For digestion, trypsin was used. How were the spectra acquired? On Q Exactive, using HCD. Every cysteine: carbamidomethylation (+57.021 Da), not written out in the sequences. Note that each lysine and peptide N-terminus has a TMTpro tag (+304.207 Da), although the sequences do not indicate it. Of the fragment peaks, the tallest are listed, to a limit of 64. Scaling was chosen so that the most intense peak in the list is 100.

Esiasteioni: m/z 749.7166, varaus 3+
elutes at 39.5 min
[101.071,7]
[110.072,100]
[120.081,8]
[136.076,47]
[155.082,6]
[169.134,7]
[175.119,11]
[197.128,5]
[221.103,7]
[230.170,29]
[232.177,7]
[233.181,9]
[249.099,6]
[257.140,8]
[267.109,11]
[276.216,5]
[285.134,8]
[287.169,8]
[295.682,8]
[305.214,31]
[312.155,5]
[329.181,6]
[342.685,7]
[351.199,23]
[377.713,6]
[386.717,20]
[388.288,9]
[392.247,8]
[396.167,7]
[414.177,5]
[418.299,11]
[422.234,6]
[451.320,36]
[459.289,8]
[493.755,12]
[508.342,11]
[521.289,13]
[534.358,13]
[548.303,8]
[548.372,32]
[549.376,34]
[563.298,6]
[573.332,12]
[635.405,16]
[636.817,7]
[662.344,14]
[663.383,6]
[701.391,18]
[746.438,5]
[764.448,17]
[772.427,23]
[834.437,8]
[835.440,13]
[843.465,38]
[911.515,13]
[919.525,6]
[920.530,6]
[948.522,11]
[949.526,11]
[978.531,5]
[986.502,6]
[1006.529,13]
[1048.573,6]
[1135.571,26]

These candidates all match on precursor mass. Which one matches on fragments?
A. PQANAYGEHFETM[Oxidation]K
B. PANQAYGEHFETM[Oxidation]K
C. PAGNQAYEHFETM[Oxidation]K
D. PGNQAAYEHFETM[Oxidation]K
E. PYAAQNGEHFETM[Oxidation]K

Chosen: D (PGNQAAYEHFETM[Oxidation]K). Matched b and y ions by option: 4 for A, 4 for B, 6 for C, 9 for D and 4 for E.

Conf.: very strong
Marked peaks: Imm-Q = 101.071, Imm-H = 110.072, Imm-F = 120.081, Imm-Y = 136.076, intact tag = 305.214, int. EHF-H2O = 396.167, int. EHF = 414.177, y1 = 451.320, b2 = 459.289, y2-CH4SO = 534.358, b3 = 573.332, y3-CH4SO = 635.405, b9++ = 636.817, b4 = 701.391, y4-CH4SO = 764.448, b5 = 772.427, b6 = 843.465, y5-CH4SO = 911.515, a7 = 978.531, b7 = 1006.529, y6-CH4SO = 1048.573, b8 = 1135.571